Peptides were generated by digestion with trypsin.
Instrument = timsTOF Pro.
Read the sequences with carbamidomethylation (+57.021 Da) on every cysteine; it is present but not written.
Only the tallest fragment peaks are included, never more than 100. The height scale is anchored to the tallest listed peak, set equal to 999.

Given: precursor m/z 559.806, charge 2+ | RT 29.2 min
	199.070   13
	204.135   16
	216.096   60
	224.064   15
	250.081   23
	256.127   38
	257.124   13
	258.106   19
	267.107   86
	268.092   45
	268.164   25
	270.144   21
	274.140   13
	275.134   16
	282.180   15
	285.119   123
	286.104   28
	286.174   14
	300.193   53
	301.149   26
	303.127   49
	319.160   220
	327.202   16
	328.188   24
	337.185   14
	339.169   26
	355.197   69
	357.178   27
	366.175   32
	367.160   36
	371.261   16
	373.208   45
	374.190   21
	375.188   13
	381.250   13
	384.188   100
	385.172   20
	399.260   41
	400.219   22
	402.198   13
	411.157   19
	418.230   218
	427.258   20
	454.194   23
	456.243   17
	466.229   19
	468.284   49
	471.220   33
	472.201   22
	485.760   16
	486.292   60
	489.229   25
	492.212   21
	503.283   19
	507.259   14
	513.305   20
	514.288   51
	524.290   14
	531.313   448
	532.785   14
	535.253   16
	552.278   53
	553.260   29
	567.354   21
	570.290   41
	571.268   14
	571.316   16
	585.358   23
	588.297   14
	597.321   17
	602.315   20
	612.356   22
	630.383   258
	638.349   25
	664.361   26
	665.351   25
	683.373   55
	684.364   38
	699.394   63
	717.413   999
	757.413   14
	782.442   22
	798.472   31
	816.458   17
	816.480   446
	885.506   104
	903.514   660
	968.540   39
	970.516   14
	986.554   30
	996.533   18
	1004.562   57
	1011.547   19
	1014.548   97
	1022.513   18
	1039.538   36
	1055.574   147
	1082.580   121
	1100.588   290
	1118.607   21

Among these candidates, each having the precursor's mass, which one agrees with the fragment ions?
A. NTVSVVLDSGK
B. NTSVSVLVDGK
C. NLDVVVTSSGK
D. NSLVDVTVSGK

Answer: B

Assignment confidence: secure
Fragment ions: y7 at 717.413, y9 at 903.514, y5 at 531.313, y8 at 816.480, y6 at 630.383, y3 at 319.160, y4 at 418.230, b3-H2O at 285.119, y9-H2O at 885.506, b4-H2O at 384.188, b2 at 216.096, y10 at 1004.562, b7-H2O at 683.373, internal SVL at 300.193, y5-NH3 at 514.288, b3 at 303.127, internal SVSV at 373.208, b6-H2O at 570.290, internal VSVL at 399.260, internal SVS-H2O at 256.127, b5-H2O at 471.220, y8-H2O at 798.472, y10-H2O at 986.554, b3-NH3 at 286.104, y3-H2O at 301.149, b5 at 489.229, internal VSV-H2O at 268.164, internal LVD at 328.188, b5-NH3 at 472.201, y4-H2O at 400.219, b8-H2O at 782.442, p at 1118.607, y5-H2O at 513.305, b4-NH3 at 385.172, internal VLVD at 427.258, a3 at 275.134, y2 at 204.135, internal SVL-H2O at 282.180, b6 at 588.297, internal VSV at 286.174, b6-NH3 at 571.268, b2-NH3 at 199.070, internal TSVS at 375.188, b4 at 402.198, internal SVS at 274.140